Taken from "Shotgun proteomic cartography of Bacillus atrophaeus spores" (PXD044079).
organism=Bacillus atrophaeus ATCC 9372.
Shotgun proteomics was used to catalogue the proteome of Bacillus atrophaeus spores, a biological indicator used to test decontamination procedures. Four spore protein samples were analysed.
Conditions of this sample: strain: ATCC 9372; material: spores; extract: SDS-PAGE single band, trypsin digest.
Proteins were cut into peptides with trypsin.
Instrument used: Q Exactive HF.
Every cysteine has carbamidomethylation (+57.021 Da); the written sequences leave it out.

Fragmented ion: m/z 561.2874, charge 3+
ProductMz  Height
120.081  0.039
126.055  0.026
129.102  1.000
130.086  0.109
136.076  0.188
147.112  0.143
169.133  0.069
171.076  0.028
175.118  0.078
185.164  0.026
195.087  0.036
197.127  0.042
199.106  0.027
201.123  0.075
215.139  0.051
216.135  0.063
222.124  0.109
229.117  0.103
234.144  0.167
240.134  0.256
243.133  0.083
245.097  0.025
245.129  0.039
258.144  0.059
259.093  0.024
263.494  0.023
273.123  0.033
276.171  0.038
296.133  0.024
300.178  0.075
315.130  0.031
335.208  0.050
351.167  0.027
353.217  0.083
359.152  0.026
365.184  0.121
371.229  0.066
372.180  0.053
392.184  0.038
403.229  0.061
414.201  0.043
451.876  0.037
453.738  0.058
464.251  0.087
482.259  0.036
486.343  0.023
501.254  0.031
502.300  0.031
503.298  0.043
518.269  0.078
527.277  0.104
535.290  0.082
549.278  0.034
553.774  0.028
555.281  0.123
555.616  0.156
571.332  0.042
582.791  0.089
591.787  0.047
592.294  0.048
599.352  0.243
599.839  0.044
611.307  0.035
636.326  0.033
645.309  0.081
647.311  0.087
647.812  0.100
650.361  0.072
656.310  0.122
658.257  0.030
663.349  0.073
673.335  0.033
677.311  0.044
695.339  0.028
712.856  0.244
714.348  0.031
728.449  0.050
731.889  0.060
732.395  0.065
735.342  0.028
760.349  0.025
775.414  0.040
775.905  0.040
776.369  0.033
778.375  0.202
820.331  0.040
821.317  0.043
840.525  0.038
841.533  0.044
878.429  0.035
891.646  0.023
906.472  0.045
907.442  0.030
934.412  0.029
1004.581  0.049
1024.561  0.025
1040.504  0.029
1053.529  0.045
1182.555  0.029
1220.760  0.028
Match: EKLEEFKDQAVMSK
Est. probability: 99%
PTMs: none
Formula: C73H120N18O25S
Calculated mass: 1680.8393 Da
Mass error: +0.7 ppm
Intensity explained: 59%
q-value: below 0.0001
Neutral mass: 1680.840 Da
Residues whose order the peaks leave open: E1-K2
Annotated peaks: 147.11 y1+ | 234.14 y2+ | 365.18 y3+ | 464.25 y4+ | 535.29 y5+ | 663.35 y6+ | 778.38 y7+ | 906.47 y8+ | 453.74 y8++ | 1053.53 y9+ | 527.28 y9++ | 591.79 y10++ | 656.31 y11++ | 712.86 y12++ | 258.14 b2+ | 371.23 b3+ | 129.10 y1-H2O+ | 130.09 y1-NH3+ | 216.14 y2-H2O+ | 518.27 y5-NH3+ | 582.79 y10-H2O++ | 647.31 y11-H2O++ | 240.13 b2-H2O+ | 353.22 b3-H2O+ | 482.26 b4-H2O+ | 611.31 b5-H2O+ | 501.25 b8-H2O++ | 555.28 prec-H2O+++ | 555.62 prec-NH3+++ | 215.14 LE-CO internal | 243.13 LE internal | 259.09 EE internal | 276.17 FK internal | 315.13 DQA internal | 120.08 imm(F) | 592.29 y10++ M+1 | 647.81 y11-H2O++ M+1